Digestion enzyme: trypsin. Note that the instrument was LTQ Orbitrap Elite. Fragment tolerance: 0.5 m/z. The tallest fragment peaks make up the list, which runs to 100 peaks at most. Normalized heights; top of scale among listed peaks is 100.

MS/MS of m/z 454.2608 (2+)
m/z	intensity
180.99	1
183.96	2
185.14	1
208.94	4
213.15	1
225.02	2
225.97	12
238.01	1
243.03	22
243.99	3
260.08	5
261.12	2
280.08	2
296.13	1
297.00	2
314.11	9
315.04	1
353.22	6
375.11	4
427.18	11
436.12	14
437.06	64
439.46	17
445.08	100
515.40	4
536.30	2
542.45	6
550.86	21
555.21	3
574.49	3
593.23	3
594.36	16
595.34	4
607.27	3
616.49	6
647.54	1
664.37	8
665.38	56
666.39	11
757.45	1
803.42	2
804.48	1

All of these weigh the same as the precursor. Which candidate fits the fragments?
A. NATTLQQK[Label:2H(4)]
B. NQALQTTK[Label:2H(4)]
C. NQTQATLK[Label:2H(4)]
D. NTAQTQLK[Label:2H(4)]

B fits best. Number of matched b and y ions: 2 for A, 8 for B, 4 for C and 1 for D.

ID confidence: very high, 99%
Fragment ions:
y3+ 353.22
y5+ 594.36
y6+ 665.38
b2+ 243.03
b3+ 314.11
b4+ 427.18
b5+ 555.21
b2-NH3+ 225.97
precursor-H2O++ 445.08
y5+ isotope 595.34
y6+ isotope 666.39